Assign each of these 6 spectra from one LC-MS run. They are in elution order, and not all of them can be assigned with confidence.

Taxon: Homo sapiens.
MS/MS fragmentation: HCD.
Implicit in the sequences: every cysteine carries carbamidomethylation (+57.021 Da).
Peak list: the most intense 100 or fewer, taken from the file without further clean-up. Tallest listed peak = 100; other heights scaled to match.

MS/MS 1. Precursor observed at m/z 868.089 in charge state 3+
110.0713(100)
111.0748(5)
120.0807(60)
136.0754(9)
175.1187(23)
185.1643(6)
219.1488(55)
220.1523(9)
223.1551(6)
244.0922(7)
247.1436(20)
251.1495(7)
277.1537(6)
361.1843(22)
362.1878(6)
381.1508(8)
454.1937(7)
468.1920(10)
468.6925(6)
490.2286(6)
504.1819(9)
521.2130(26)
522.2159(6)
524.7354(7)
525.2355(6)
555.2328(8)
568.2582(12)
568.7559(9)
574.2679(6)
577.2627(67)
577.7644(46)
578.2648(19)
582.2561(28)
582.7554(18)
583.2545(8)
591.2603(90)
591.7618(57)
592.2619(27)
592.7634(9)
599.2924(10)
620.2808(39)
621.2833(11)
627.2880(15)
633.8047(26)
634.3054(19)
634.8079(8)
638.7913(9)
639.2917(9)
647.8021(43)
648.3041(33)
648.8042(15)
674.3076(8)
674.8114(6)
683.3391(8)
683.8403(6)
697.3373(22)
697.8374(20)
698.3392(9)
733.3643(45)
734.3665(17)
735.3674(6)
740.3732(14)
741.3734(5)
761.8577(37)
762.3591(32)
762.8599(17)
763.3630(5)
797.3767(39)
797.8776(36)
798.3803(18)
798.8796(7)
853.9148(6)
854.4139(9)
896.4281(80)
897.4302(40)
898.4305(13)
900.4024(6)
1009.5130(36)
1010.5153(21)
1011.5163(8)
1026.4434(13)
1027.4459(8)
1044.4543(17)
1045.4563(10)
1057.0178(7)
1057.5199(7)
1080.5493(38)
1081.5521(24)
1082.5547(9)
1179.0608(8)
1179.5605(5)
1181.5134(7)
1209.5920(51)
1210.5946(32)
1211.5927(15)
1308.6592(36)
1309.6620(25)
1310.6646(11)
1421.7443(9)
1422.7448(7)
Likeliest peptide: FVNQ[+0.9840]HLCGSHLVEALYLVCGER (low, 50%); FVN[+0.9840]QHLCGSHLVEALYLVCGER (low, 50%)
Localization is not certain.
Peaks accounted for for the leading candidate:
- 110.0713: imm. H
- 111.0748: imm. H isotope
- 120.0807: imm. F
- 136.0754: imm. Y
- 175.1187: y(1)
- 219.1488: a(2)
- 220.1523: a(2) isotope
- 223.1551: int(HL-CO)
- 244.0922: int(NQ[+0.9840])
- 247.1436: b(2)
- 251.1495: int(HL)
- 277.1537: int(LY)
- 361.1843: b(3)
- 362.1878: b(3) isotope
- 381.1508: int(NQ[+0.9840]H)
- 490.2286: b(4)
- 504.1819: y(4)-NH3
- 521.2130: y(4)
- 522.2159: y(4) isotope
- 582.2561: b(10)-H2O 2+
- 582.7554: b(10)-H2O 2+ isotope
- 583.2545: b(10)-H2O 2+ 2nd isotope
- 591.2603: b(10) 2+
- 591.7618: b(10) 2+ isotope
- 592.2619: b(10) 2+ 2nd isotope
- 592.7634: b(10) 2+ 3rd isotope
- 599.2924: a(5)
- 620.2808: y(5)
- 621.2833: y(5) isotope
- 627.2880: b(5)
- 638.7913: b(11)-H2O 2+
- 639.2917: b(11)-H2O 2+ isotope
- 647.8021: b(11) 2+
- 648.3041: b(11) 2+ isotope
- 648.8042: b(11) 2+ 2nd isotope
- 697.3373: b(12) 2+
- 697.8374: b(12) 2+ isotope
- 698.3392: b(12) 2+ 2nd isotope
- 733.3643: y(6)
- 734.3665: y(6) isotope
- 735.3674: y(6) 2nd isotope
- 740.3732: b(6)
- 741.3734: b(6) isotope
- 761.8577: b(13) 2+
- 762.3591: b(13) 2+ isotope
- 762.8599: b(13) 2+ 2nd isotope
- 763.3630: b(13) 2+ 3rd isotope
- 797.3767: b(14) 2+
- 797.8776: b(14) 2+ isotope
- 798.3803: b(14) 2+ 2nd isotope
- 798.8796: b(14) 2+ 3rd isotope
- 853.9148: b(15) 2+
- 854.4139: b(15) 2+ isotope
- 896.4281: y(7)
- 897.4302: y(7) isotope
- 898.4305: y(7) 2nd isotope
- 900.4024: b(7)
- 1009.5130: y(8)
- 1010.5153: y(8) isotope
- 1011.5163: y(8) 2nd isotope
- 1026.4434: b(9)-H2O
- 1027.4459: b(9)-H2O isotope
- 1044.4543: b(9)
- 1045.4563: b(9) isotope
- 1057.0178: y(18) 2+
- 1057.5199: y(18) 2+ isotope
- 1080.5493: y(9)
- 1081.5521: y(9) isotope
- 1082.5547: y(9) 2nd isotope
- 1181.5134: b(10)
- 1209.5920: y(10)
- 1210.5946: y(10) isotope
- 1211.5927: y(10) 2nd isotope
- 1308.6592: y(11)
- 1309.6620: y(11) isotope
- 1310.6646: y(11) 2nd isotope
- 1421.7443: y(12)
- 1422.7448: y(12) isotope

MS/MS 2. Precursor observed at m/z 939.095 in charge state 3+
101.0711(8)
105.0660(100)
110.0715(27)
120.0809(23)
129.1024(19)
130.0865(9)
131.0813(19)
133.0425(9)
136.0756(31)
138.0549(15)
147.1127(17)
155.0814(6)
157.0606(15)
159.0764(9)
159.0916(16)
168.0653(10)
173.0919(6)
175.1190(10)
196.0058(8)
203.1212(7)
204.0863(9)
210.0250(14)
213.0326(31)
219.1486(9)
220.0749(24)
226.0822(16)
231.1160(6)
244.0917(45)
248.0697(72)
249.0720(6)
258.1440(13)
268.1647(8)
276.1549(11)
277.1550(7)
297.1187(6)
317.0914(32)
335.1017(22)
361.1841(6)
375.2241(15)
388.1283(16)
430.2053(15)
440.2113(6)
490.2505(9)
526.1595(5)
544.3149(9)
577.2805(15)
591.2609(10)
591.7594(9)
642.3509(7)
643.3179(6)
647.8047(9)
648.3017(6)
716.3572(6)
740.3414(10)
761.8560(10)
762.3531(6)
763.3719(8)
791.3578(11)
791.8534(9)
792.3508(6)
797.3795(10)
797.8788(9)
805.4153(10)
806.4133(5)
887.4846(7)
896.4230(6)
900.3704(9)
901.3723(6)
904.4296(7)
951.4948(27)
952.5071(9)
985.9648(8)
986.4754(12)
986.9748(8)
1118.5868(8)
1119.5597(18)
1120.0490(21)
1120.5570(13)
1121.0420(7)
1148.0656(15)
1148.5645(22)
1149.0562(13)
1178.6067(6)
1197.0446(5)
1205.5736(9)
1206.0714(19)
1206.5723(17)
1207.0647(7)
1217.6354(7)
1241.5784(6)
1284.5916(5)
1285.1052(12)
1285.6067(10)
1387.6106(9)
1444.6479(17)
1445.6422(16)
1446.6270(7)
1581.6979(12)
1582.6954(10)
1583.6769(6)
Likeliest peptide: SCSAN[+0.9840]GPGLYLIHGPNLYCYSDVEK (high, 99%)
Molecular formula: C123H183N31O41S2 | Explained intensity: 51%
Peaks accounted for:
- 110.0715: imm. H
- 129.1024: y(1)-H2O
- 130.0865: y(1)-NH3
- 133.0425: imm. C(cam)
- 136.0756: imm. Y
- 147.1127: y(1)
- 220.0749: a(2)
- 244.0917: int(AN[+0.9840]G)
- 248.0697: b(2)
- 249.0720: b(2) isotope
- 258.1440: y(2)-H2O
- 268.1647: int(PGL)
- 276.1549: y(2)
- 317.0914: b(3)-H2O
- 335.1017: b(3)
- 375.2241: y(3)
- 388.1283: b(4)-H2O
- 490.2505: y(4)
- 526.1595: int(CYSD)
- 544.3149: int(PGLYL)
- 577.2805: y(5)
- 740.3414: y(6)
- 763.3719: b(15) 2+
- 791.3578: y(13) 2+
- 791.8534: y(13) 2+ isotope
- 792.3508: y(13) 2+ 2nd isotope
- 900.3704: y(7)
- 901.3723: y(7) isotope
- 904.4296: y(15) 2+
- 985.9648: y(16) 2+
- 1119.5597: y(19) 2+
- 1148.0656: y(20) 2+
- 1148.5645: y(20) 2+ isotope
- 1149.0562: y(20) 2+ 2nd isotope
- 1197.0446: y(21)-NH3 2+
- 1205.5736: y(21) 2+
- 1206.0714: y(21) 2+ isotope
- 1206.5723: y(21) 2+ 2nd isotope
- 1207.0647: y(21) 2+ 3rd isotope
- 1284.5916: y(23) 2+
- 1387.6106: y(11)
- 1444.6479: y(12)
- 1445.6422: y(12) isotope
- 1581.6979: y(13)
- 1582.6954: y(13) isotope

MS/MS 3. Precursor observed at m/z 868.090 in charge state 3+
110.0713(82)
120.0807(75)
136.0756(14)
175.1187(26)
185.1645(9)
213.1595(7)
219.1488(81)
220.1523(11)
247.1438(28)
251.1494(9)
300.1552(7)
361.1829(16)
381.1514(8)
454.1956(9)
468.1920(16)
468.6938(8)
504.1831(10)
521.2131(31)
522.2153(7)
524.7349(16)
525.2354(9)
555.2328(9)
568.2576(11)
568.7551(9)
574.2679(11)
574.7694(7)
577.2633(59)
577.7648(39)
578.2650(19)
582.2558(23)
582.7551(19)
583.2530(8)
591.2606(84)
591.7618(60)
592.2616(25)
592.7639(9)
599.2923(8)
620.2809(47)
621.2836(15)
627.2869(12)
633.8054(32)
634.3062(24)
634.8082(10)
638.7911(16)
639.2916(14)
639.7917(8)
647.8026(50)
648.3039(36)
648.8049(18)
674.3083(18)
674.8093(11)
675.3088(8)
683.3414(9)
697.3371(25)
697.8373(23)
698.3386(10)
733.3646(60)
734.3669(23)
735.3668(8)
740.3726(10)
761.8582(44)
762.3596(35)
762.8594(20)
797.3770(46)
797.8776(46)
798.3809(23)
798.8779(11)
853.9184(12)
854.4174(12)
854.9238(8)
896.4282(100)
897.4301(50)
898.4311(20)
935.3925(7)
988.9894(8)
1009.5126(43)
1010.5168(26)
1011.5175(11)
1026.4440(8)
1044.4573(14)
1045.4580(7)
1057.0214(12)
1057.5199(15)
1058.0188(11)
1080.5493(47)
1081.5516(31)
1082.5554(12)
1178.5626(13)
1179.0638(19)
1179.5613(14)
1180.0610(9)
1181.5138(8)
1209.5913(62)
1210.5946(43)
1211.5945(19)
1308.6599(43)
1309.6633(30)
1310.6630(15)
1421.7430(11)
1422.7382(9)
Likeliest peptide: FVN[+0.9840]QHLCGSHLVEALYLVCGER (fairly high, 85%); FVNQ[+0.9840]HLCGSHLVEALYLVCGER (very low, 15%)
Localization is not certain.
Molecular formula: C114H176N32O34S2 | Explained intensity: 85%
Peaks accounted for for the leading candidate:
- 110.0713: imm. H
- 120.0807: imm. F
- 136.0756: imm. Y
- 175.1187: y(1)
- 185.1645: int(LV-CO)
- 213.1595: int(LV)
- 219.1488: a(2)
- 220.1523: a(2) isotope
- 247.1438: b(2)
- 251.1494: int(HL)
- 300.1552: int(VEA)
- 361.1829: y(3)
- 381.1514: int(N[+0.9840]QH)
- 504.1831: y(4)-NH3
- 521.2131: y(4)
- 522.2153: y(4) isotope
- 582.2558: b(10)-H2O 2+
- 582.7551: b(10)-H2O 2+ isotope
- 583.2530: b(10)-H2O 2+ 2nd isotope
- 591.2606: b(10) 2+
- 591.7618: b(10) 2+ isotope
- 592.2616: b(10) 2+ 2nd isotope
- 592.7639: b(10) 2+ 3rd isotope
- 599.2923: a(5)
- 620.2809: y(5)
- 621.2836: y(5) isotope
- 627.2869: b(5)
- 638.7911: b(11)-H2O 2+
- 639.2916: b(11)-H2O 2+ isotope
- 639.7917: b(11)-H2O 2+ 2nd isotope
- 647.8026: b(11) 2+
- 648.3039: b(11) 2+ isotope
- 648.8049: b(11) 2+ 2nd isotope
- 697.3371: b(12) 2+
- 697.8373: b(12) 2+ isotope
- 698.3386: b(12) 2+ 2nd isotope
- 733.3646: y(6)
- 734.3669: y(6) isotope
- 735.3668: y(6) 2nd isotope
- 740.3726: b(6)
- 761.8582: b(13) 2+
- 762.3596: b(13) 2+ isotope
- 762.8594: b(13) 2+ 2nd isotope
- 797.3770: b(14) 2+
- 797.8776: b(14) 2+ isotope
- 798.3809: b(14) 2+ 2nd isotope
- 798.8779: b(14) 2+ 3rd isotope
- 853.9184: b(15) 2+
- 854.4174: b(15) 2+ isotope
- 854.9238: b(15) 2+ 2nd isotope
- 896.4282: y(7)
- 897.4301: y(7) isotope
- 898.4311: y(7) 2nd isotope
- 1009.5126: y(8)
- 1010.5168: y(8) isotope
- 1011.5175: y(8) 2nd isotope
- 1026.4440: b(9)-H2O
- 1044.4573: b(9)
- 1045.4580: b(9) isotope
- 1057.0214: y(18) 2+
- 1057.5199: y(18) 2+ isotope
- 1058.0188: y(18) 2+ 2nd isotope
- 1080.5493: y(9)
- 1081.5516: y(9) isotope
- 1082.5554: y(9) 2nd isotope
- 1178.5626: y(20) 2+
- 1179.0638: y(20) 2+ isotope
- 1179.5613: y(20) 2+ 2nd isotope
- 1180.0610: y(20) 2+ 3rd isotope
- 1181.5138: b(10)
- 1209.5913: y(10)
- 1210.5946: y(10) isotope
- 1211.5945: y(10) 2nd isotope
- 1308.6599: y(11)
- 1309.6633: y(11) isotope
- 1310.6630: y(11) 2nd isotope
- 1421.7430: y(12)
- 1422.7382: y(12) isotope

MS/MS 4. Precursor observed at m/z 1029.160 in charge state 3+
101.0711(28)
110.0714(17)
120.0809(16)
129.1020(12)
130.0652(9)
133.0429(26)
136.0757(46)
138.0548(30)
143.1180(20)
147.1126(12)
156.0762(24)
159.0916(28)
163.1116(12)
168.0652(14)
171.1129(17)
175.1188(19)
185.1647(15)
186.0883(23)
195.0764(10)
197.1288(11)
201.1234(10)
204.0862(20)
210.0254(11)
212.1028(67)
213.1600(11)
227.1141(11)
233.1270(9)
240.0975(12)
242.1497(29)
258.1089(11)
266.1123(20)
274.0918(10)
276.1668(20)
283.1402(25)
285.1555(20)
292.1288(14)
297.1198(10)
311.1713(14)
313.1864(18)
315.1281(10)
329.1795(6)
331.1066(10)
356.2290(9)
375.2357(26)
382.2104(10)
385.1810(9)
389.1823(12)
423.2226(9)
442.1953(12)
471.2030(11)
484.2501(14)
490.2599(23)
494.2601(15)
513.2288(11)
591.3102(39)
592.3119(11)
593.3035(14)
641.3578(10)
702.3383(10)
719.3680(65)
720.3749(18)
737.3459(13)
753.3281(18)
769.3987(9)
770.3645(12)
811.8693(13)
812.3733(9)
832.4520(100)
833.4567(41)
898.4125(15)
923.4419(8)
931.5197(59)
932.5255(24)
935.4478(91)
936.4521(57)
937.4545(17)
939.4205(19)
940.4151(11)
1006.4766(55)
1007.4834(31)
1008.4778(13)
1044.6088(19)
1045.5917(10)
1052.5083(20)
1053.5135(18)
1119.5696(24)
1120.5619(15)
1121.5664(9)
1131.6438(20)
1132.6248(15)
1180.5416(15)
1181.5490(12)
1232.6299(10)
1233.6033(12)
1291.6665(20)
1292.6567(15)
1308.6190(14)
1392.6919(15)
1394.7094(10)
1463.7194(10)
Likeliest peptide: NPAPGGVCWLQQGQEATCSLVLQTDVTR (fairly high, 90%)
Molecular formula: C130H209N39O44S2 | Explained intensity: 44%
Peaks accounted for:
- 101.0711: imm. Q
- 133.0429: imm. C(cam)
- 159.0916: imm. W
- 175.1188: y(1)
- 195.0764: b(2)-NH3
- 212.1028: b(2)
- 266.1123: b(3)-NH3
- 276.1668: y(2)
- 283.1402: b(3)
- 297.1198: int(GQE-H2O)
- 311.1713: int(PGGV)
- 315.1281: int(GQE)
- 375.2357: y(3)
- 471.2030: int(PGGVC)
- 490.2599: y(4)
- 591.3102: y(5)
- 592.3119: y(5) isotope
- 593.3035: b(7)
- 702.3383: y(6)-NH3
- 719.3680: y(6)
- 720.3749: y(6) isotope
- 753.3281: b(8)
- 832.4520: y(7)
- 833.4567: y(7) isotope
- 931.5197: y(8)
- 932.5255: y(8) isotope
- 939.4205: b(9)
- 1044.6088: y(9)
- 1052.5083: b(10)
- 1053.5135: b(10) isotope
- 1131.6438: y(10)
- 1291.6665: y(11)
- 1308.6190: b(12)

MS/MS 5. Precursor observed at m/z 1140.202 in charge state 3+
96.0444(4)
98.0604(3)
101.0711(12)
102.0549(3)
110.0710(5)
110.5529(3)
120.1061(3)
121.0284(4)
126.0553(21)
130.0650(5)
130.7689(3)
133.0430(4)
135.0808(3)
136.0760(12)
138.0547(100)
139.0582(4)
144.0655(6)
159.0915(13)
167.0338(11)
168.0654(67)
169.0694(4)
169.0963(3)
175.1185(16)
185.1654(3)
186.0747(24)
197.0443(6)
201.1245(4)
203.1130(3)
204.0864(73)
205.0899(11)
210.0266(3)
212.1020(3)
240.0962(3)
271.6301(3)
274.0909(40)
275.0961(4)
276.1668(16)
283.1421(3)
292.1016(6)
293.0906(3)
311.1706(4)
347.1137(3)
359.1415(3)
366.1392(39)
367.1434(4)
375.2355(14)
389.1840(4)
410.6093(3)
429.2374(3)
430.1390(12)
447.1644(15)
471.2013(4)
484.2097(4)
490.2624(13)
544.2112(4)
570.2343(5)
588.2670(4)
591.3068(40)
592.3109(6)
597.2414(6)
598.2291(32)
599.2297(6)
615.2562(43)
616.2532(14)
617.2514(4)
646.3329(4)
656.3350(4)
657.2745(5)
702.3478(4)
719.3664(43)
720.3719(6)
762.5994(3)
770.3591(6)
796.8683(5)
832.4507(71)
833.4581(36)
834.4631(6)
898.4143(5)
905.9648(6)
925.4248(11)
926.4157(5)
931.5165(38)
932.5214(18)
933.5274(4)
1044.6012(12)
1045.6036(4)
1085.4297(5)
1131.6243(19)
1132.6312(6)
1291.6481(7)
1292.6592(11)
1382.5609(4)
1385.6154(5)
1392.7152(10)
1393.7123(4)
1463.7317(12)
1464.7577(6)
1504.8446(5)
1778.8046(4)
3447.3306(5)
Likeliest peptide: MGSGNPAPGGVCWLQQGQEATCSLVLQTDVTR with an M+1 precursor (medium, 65%); MGSGNPAPGGVCWLQ[+0.9840]QGQEATCSLVLQTDVTR (very low, 10%); MGSGNPAPGGVCWLQQ[+0.9840]GQEATCSLVLQTDVTR (very low, 10%); MGSGNPAPGGVCWLQQGQ[+0.9840]EATCSLVLQTDVTR (very low, 5%)
Peaks accounted for for the leading candidate:
- 101.0711: imm. Q
- 102.0549: imm. E
- 133.0430: imm. C(cam)
- 159.0915: imm. W
- 169.0963: int(PA)
- 175.1185: y(1)
- 201.1245: int(SL)
- 212.1020: int(NP)
- 276.1668: y(2)
- 311.1706: int(PGGV)
- 347.1137: int(CW)
- 375.2355: y(3)
- 430.1390: b(5)-NH3
- 447.1644: b(5)
- 471.2013: int(PGGVC)
- 490.2624: y(4)
- 544.2112: b(6)
- 591.3068: y(5)
- 592.3109: y(5) isotope
- 597.2414: b(7)-H2O
- 598.2291: b(7)-NH3
- 599.2297: b(7)-NH3 isotope
- 615.2562: b(7)
- 646.3329: y(11) 2+
- 702.3478: y(6)-NH3
- 719.3664: y(6)
- 720.3719: y(6) isotope
- 832.4507: y(7)
- 833.4581: y(7) isotope
- 834.4631: y(7) 2nd isotope
- 925.4248: b(11)
- 931.5165: y(8)
- 932.5214: y(8) isotope
- 933.5274: y(8) 2nd isotope
- 1044.6012: y(9)
- 1045.6036: y(9) isotope
- 1085.4297: b(12)
- 1131.6243: y(10)
- 1132.6312: y(10) isotope
- 1291.6481: y(11)
- 1292.6592: y(11) isotope
- 1392.7152: y(12)
- 1393.7123: y(12) isotope
- 1463.7317: y(13)

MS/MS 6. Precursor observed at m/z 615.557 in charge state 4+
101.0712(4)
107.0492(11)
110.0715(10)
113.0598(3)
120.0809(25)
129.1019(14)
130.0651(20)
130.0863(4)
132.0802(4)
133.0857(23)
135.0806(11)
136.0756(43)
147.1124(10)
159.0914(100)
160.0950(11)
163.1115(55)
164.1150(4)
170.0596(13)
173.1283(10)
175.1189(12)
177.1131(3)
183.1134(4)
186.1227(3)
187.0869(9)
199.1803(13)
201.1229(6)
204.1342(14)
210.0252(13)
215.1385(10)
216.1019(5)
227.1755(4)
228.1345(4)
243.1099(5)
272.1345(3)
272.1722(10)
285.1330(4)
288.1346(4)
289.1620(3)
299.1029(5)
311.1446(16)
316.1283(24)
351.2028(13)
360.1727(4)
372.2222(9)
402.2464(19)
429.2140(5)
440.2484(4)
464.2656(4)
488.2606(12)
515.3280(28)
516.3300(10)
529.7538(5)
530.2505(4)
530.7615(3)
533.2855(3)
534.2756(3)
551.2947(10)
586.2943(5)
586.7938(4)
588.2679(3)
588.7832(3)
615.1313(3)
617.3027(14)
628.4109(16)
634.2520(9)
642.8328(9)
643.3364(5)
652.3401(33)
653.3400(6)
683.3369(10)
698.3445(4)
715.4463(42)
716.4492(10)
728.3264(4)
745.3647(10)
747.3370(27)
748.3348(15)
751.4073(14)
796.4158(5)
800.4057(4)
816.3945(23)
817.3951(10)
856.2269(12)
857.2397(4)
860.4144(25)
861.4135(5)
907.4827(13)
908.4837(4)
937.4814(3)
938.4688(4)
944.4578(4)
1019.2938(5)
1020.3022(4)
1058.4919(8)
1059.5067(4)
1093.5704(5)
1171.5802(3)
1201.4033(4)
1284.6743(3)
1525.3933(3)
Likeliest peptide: M[+15.9949]GGKEDLIWELLNQAQEHFGK (high, 99%)
Molecular formula: C109H167N29O34S | Explained intensity: 41%
Peaks accounted for:
- 101.0712: imm. Q
- 110.0715: imm. H
- 120.0809: imm. F
- 129.1019: y(1)-H2O
- 130.0863: y(1)-NH3
- 147.1124: y(1)
- 159.0914: imm. W
- 160.0950: imm. W isotope
- 186.1227: y(2)-H2O
- 204.1342: y(2)
- 351.2028: y(3)
- 429.2140: int(IWE)
- 488.2606: y(4)
- 529.7538: y(9) 2+
- 530.2505: y(9) 2+ isotope
- 586.2943: y(10) 2+
- 586.7938: y(10) 2+ isotope
- 588.2679: b(10) 2+
- 617.3027: y(5)
- 634.2520: b(6)
- 642.8328: y(11) 2+
- 643.3364: y(11) 2+ isotope
- 683.3369: b(7)-CH4SO
- 698.3445: y(12)-H2O 2+
- 728.3264: y(6)-NH3
- 745.3647: y(6)
- 747.3370: b(7)
- 748.3348: b(7) isotope
- 796.4158: b(8)-CH4SO
- 800.4057: y(13) 2+
- 816.3945: y(7)
- 817.3951: y(7) isotope
- 860.4144: b(8)
- 861.4135: b(8) isotope
- 944.4578: y(8)
- 1058.4919: y(9)
- 1171.5802: y(10)
- 1284.6743: y(11)